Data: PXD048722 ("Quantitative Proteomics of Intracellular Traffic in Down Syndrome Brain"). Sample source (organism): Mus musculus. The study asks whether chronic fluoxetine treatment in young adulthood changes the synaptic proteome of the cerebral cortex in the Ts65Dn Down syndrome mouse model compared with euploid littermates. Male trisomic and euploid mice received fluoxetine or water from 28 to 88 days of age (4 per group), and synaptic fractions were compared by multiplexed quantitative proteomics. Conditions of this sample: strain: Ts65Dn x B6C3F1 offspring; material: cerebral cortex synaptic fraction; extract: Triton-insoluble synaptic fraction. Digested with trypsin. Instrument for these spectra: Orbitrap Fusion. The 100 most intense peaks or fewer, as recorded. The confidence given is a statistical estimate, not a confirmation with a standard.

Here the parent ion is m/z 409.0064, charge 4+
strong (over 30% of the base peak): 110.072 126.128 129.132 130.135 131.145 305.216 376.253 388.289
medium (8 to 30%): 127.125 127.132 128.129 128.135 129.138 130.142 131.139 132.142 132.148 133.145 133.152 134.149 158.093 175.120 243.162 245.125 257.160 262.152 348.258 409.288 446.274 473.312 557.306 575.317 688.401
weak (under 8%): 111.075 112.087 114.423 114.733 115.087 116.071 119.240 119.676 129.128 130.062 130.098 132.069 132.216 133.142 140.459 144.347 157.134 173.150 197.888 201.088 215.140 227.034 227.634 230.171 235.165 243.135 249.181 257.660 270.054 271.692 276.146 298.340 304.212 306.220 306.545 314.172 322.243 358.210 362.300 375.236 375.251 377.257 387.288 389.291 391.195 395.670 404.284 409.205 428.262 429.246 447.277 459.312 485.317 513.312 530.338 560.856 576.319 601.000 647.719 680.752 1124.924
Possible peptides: {"[+304.2071]-AHK[+304.2071]LEAISR": 0.99}
Mods: a TMTpro tag on the N-terminus and a TMTpro tag on K3 | Theoretical neutral mass: 1631.9968 Da | Mass error: -0.2 ppm | Share of listed intensity explained: 83% | Backbone bonds with an ion: 8 of 8 | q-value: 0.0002 | From protein: Cyclin-Y (Ccny, Q8BGU5) | Order not shown by the fragments: none
Matched peaks: [(376.253, "b1"), (110.072, "imm(H)"), (305.216, "whole tag"), (131.145, "reporter ion"), (130.135, "reporter ion"), (129.132, "reporter ion"), (126.128, "reporter ion"), (128.135, "reporter ion"), (127.132, "reporter ion"), (130.142, "reporter ion"), (348.258, "a1"), (446.274, "y4"), (575.317, "y5"), (175.120, "y1"), (128.129, "reporter ion"), (133.145, "reporter ion"), (131.139, "reporter ion"), (132.148, "reporter ion"), (688.401, "y6"), (132.142, "reporter ion"), (134.149, "reporter ion"), (245.125, "y2-NH3"), (133.152, "reporter ion"), (257.160, "b2^2+"), (127.125, "reporter ion"), (158.093, "y1-NH3"), (129.138, "reporter ion"), (262.152, "y2"), (557.306, "y5-H2O"), (473.312, "b3^2+"), (314.172, "int LEA"), (243.135, "int LE"), (513.312, "b2"), (375.236, "y3"), (201.088, "int EA"), (485.317, "a2"), (358.210, "y3-NH3"), (215.140, "int LE-CO"), (576.319, "y5 iso1"), (377.257, "b1 iso1"), (129.128, "reporter ion"), (306.220, "whole tag iso1"), (447.277, "y4 iso1"), (111.075, "imm(H) iso1"), (112.087, "imm(R-NH3)"), (428.262, "y4-H2O"), (257.660, "b2^2+ iso1"), (560.856, "y7^2+"), (429.246, "y4-NH3"), (133.142, "reporter ion")]